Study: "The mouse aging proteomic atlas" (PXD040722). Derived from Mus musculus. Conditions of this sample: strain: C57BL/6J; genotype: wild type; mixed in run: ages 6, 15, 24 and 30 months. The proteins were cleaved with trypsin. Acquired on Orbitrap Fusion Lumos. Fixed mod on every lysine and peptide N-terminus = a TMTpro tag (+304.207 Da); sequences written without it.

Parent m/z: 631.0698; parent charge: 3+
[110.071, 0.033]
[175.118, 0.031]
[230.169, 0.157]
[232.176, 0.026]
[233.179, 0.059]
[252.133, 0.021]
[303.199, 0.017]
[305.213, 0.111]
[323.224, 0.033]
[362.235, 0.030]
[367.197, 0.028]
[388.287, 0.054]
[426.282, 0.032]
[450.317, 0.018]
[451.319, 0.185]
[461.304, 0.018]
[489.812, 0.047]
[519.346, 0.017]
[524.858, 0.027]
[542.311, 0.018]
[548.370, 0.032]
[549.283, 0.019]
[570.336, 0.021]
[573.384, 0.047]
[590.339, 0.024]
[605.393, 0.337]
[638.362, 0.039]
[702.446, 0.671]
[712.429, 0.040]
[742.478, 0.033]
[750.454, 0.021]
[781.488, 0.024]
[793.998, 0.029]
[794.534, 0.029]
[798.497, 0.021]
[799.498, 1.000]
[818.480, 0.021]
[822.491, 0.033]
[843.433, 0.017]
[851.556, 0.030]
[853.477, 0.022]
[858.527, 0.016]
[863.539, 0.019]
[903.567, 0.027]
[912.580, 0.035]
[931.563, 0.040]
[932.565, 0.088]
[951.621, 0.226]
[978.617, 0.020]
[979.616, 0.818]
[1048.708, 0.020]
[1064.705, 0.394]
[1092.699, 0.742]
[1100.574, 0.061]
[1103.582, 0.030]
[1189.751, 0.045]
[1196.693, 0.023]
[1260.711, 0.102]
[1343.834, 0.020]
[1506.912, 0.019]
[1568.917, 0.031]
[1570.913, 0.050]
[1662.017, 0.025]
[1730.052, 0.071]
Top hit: GKGQLPPGPK, probability 99%
Chemical formula: C68[13C]21H150N16[15N]6O21
Intensity explained: 75%
Bonds covered: 9 of 9
Protein match: Cytochrome P450 2F2 (Cyp2f2, P33267)
Location: 26-35
Neutral mass: 1890.188 Da
Ion assignments:
[110.071, 0.033] [n/a]
[175.118, 0.031] [n/a]
[230.169, 0.157] [n/a]
[232.176, 0.026] [n/a]
[233.179, 0.059] [n/a]
[252.133, 0.021] [int PPG]
[303.199, 0.017] [y(3)²⁺]
[305.213, 0.111] [tag ion]
[323.224, 0.033] [n/a]
[362.235, 0.030] [b(1)]
[367.197, 0.028] [n/a]
[388.287, 0.054] [n/a]
[426.282, 0.032] [b(3)²⁺]
[450.317, 0.018] [n/a]
[451.319, 0.185] [y(1)]
[461.304, 0.018] [n/a]
[489.812, 0.047] [n/a]
[519.346, 0.017] [n/a]
[524.858, 0.027] [n/a]
[542.311, 0.018] [n/a]
[548.370, 0.032] [y(2)]
[549.283, 0.019] [n/a]
[570.336, 0.021] [n/a]
[573.384, 0.047] [n/a]
[590.339, 0.024] [n/a]
[605.393, 0.337] [y(3)]
[638.362, 0.039] [n/a]
[702.446, 0.671] [y(4)]
[712.429, 0.040] [b(9)-NH3²⁺]
[742.478, 0.033] [n/a]
[750.454, 0.021] [n/a]
[781.488, 0.024] [n/a]
[793.998, 0.029] [n/a]
[794.534, 0.029] [b(2)]
[798.497, 0.021] [n/a]
[799.498, 1.000] [y(5)]
[818.480, 0.021] [n/a]
[822.491, 0.033] [n/a]
[843.433, 0.017] [n/a]
[851.556, 0.030] [b(3)]
[853.477, 0.022] [n/a]
[858.527, 0.016] [n/a]
[863.539, 0.019] [n/a]
[903.567, 0.027] [n/a]
[912.580, 0.035] [y(6)]
[931.563, 0.040] [n/a]
[932.565, 0.088] [n/a]
[951.621, 0.226] [a(4)]
[978.617, 0.020] [n/a]
[979.616, 0.818] [b(4)]
[1048.708, 0.020] [n/a]
[1064.705, 0.394] [a(5)]
[1092.699, 0.742] [b(5)]
[1100.574, 0.061] [n/a]
[1103.582, 0.030] [n/a]
[1189.751, 0.045] [b(6)]
[1196.693, 0.023] [n/a]
[1260.711, 0.102] [n/a]
[1343.834, 0.020] [b(8)]
[1506.912, 0.019] [n/a]
[1568.917, 0.031] [n/a]
[1570.913, 0.050] [n/a]
[1662.017, 0.025] [n/a]
[1730.052, 0.071] [n/a]